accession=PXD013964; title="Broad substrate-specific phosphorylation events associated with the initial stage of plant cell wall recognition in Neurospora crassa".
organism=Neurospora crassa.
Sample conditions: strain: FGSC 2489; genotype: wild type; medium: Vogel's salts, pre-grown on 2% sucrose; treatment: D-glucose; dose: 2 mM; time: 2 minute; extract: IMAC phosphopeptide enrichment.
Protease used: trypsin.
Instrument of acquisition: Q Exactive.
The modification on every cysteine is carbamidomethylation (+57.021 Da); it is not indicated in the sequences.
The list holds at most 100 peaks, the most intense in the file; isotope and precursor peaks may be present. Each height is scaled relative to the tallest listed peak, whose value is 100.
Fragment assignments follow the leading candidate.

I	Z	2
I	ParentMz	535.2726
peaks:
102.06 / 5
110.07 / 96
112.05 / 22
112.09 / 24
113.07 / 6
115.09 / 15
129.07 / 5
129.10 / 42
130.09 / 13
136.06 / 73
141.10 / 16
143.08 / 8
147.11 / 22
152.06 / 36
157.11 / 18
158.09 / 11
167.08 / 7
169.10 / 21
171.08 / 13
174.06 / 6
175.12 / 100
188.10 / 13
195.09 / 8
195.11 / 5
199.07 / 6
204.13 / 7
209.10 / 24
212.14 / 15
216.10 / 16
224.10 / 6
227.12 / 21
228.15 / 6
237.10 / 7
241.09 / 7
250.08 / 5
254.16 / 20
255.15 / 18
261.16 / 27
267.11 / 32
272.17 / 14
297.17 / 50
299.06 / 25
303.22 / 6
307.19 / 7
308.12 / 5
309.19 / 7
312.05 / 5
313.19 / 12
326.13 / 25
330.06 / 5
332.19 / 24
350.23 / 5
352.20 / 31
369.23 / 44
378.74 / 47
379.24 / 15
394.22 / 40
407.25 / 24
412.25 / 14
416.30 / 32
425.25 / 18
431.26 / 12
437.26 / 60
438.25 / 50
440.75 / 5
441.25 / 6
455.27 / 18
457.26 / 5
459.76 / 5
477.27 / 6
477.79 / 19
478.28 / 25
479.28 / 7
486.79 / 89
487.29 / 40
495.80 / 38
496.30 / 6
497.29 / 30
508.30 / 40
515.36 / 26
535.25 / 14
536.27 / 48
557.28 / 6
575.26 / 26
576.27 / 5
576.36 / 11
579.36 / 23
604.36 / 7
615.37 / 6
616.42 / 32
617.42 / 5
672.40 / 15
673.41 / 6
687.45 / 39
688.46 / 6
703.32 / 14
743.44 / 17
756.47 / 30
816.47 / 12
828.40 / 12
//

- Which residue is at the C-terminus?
  Arginine, symbol R.

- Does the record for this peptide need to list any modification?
  Yes, the peptide has phosphorylation on S3.

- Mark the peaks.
  y1 +R 175.12, y2 +K 303.22, y3 +L 416.30, y4 +V 515.36, y5 +T 616.42, y6 +A 687.45, b2 +NT 216.10, y1-H2O 157.11, y1-NH3 158.09, y7-H3PO4 756.47, y7-H3PO4²⁺ 378.74, b2-NH3 199.07, a2 188.10, Imm-R-NH3 112.09, y7-H3PO4²⁺ 13C 379.24, y5 13C 617.42, y6 13C 688.46

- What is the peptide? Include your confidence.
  {"NTS(+79.97)ATVLKR": "99%"}